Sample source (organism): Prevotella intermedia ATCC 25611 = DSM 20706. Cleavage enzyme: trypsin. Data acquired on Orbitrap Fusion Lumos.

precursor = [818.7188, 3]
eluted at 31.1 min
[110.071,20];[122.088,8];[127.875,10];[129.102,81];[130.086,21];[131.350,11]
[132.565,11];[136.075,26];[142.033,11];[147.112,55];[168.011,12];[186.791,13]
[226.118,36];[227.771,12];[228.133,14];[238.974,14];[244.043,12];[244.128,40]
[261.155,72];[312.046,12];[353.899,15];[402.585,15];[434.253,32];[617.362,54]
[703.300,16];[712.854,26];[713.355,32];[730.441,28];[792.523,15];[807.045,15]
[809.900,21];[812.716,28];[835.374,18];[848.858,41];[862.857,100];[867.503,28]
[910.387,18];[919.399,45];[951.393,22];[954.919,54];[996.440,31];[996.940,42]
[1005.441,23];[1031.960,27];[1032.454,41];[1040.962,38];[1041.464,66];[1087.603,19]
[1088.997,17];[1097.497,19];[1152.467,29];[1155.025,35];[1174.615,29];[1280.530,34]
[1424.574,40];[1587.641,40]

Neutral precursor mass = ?
Multiplying (m/z − 1.00728) by 3 gives a neutral mass of 2453.135 Da.

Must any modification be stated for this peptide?
No modifications to list.

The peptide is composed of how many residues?
Peptide length = 24 residues.

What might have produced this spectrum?
MGYDRDVNGGSGASGYHIATALNK - 99%

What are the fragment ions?
Imm-H = 110.071 | y1-18 = 129.102 | y1-17 = 130.086 | Imm-Y = 136.075 | y1 = 147.112 | internal LN = 228.133 | y2-17 = 244.128 | y2 = 261.155 | y8^2+ = 434.253 | y6 = 617.362 | y7 = 730.441 | precursor-18^3+ = 812.716 | b17^2+ = 862.857 | y8 = 867.503 | b18-18^2+ = 910.387 | b18^2+ = 919.399 | b8 = 951.393 | b19^2+ = 954.919 | b20-18^2+ = 996.440 | b20-17^2+ = 996.940 | b20^2+ = 1005.441 | b21-18^2+ = 1031.960 | b21-17^2+ = 1032.454 | b21^2+ = 1040.962 | b21^2+ M+1 = 1041.464 | y10 = 1087.603 | b22-17^2+ = 1088.997 | b22^2+ = 1097.497 | b11 = 1152.467 | y11 = 1174.615 | b13 = 1280.530 | b15 = 1424.574 | b16 = 1587.641

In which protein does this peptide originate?
Trypsin (CTM58_04345, A0A2M8TTV5), residues 263 to 286; the same sequence is also encoded elsewhere (other genes: 13).

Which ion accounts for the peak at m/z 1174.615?
m/z 1174.615 is due to y11, that is, the last 11 residues (SGYHIATALNK), charge 1+.